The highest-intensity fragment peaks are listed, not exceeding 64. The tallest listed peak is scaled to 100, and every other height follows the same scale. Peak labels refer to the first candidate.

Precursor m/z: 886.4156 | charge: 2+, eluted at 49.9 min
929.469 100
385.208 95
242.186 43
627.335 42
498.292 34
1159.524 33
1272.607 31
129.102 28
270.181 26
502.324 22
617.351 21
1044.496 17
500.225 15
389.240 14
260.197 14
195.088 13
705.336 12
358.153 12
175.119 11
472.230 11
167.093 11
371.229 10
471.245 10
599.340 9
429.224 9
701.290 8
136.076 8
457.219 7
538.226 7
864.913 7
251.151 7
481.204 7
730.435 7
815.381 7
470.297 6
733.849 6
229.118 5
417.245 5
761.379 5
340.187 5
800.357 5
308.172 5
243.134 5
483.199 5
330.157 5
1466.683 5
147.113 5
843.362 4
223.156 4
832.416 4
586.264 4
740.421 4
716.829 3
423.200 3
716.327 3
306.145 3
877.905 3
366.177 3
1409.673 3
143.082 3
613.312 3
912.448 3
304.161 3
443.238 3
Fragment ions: 175.119: y1 +R, 304.161: y2 +E, 417.245: y3 +I, 761.379: y6 +SQE, 832.416: y7 +A, 929.469: y8 +P, 1044.496: y9 +D, 1159.524: y10 +D, 1272.607: y11 +L, 1409.673: y12 +H, 705.336: y12++, 1466.683: y13 +G, 733.849: y13++, 815.381: y14++ +Y, 143.082: b1 +[+43.0058]-V, 306.145: b2 +Y, 500.225: b4 +GH, 613.312: b5 +L, 843.362: b7 +DD, 912.448: y8-NH3, 472.230: a4, 877.905: prec-NH3++, 308.172: int(GHL), 358.153: int(YGH), 366.177: int(HLD), 423.200: int(GHLD), 481.204: int(HLDD), 136.076: imm Y
Peptide matches:
#1 [+43.0058]-VYGHLDDPASQEIER [0.99]
Modified residues: carbamylation on the N-terminus | Theoretical neutral mass: 1770.8173 Da | Matched intensity: 39% | Backbone bonds with an ion: 12 of 14 | Protein match: Aconitate hydratase, mitochondrial (ACO2, Q99798) | Order not shown by the fragments: S10-E12

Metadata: The specimen is from Homo sapiens. Sample details: clinical group: histologically normal; time: adult; material: CD4+ T cells; extract: basic reversed-phase peptide fractionation; method: basic reversed-phase fractionation, LTQ Orbitrap Elite; fraction: 24. Fragmentation | HCD.